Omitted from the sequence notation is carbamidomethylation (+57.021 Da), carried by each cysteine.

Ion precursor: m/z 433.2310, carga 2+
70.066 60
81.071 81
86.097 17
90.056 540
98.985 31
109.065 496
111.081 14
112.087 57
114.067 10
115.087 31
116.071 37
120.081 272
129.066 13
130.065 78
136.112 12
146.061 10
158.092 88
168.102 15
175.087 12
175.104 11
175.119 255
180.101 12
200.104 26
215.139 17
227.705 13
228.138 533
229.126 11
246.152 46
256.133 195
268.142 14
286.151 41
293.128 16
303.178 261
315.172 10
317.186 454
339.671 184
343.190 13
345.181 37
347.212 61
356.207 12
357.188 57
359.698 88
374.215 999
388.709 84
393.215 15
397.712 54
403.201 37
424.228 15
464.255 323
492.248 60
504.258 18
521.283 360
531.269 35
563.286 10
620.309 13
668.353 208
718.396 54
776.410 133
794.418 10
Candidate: QYVTAGAR
Match confidence: probable
Close rivals: QRMFGAR - outside chance
The fragments do not clearly separate these candidates.
Elemental formula: C37H60N12O12; Calculated monoisotopic mass: 864.4454 Da; Error: +2.4 ppm; Bond coverage: 4 of 7; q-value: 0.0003; Precursor neutral mass: 864.447 Da; Residues the ladder does not order: Q1-T4
Identified fragments (best match):
70.066 60 "n/a"
81.071 81 "n/a"
86.097 17 "n/a"
90.056 540 "n/a"
98.985 31 "n/a"
109.065 496 "n/a"
111.081 14 "n/a"
112.087 57 "immonium R-NH3"
114.067 10 "n/a"
115.087 31 "n/a"
116.071 37 "n/a"
120.081 272 "n/a"
129.066 13 "n/a"
130.065 78 "n/a"
136.112 12 "n/a"
146.061 10 "n/a"
158.092 88 "y1-NH3"
168.102 15 "n/a"
175.087 12 "n/a"
175.104 11 "n/a"
175.119 255 "y1"
180.101 12 "n/a"
200.104 26 "internal AGA"
215.139 17 "n/a"
227.705 13 "n/a"
228.138 533 "n/a"
229.126 11 "y2-NH3"
246.152 46 "y2"
256.133 195 "n/a"
268.142 14 "n/a"
286.151 41 "y3-NH3"
293.128 16 "n/a"
303.178 261 "y3"
315.172 10 "n/a"
317.186 454 "n/a"
339.671 184 "n/a"
343.190 13 "n/a"
345.181 37 "n/a"
347.212 61 "n/a"
356.207 12 "y4-H2O"
357.188 57 "y4-NH3"
359.698 88 "n/a"
374.215 999 "y4"
388.709 84 "n/a"
393.215 15 "n/a"
397.712 54 "n/a"
403.201 37 "n/a"
424.228 15 "p-H2O²⁺"
464.255 323 "n/a"
492.248 60 "b4"
504.258 18 "n/a"
521.283 360 "n/a"
531.269 35 "n/a"
563.286 10 "b5"
620.309 13 "b6"
668.353 208 "n/a"
718.396 54 "n/a"
776.410 133 "n/a"
794.418 10 "n/a"

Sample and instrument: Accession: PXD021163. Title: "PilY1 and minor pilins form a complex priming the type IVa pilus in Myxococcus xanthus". Material from Myxococcus xanthus DK 1622 was analysed. Sample conditions: strain: DK1622 derivative. The peptides come from proteins digested with trypsin. The measurements were made on Q Exactive.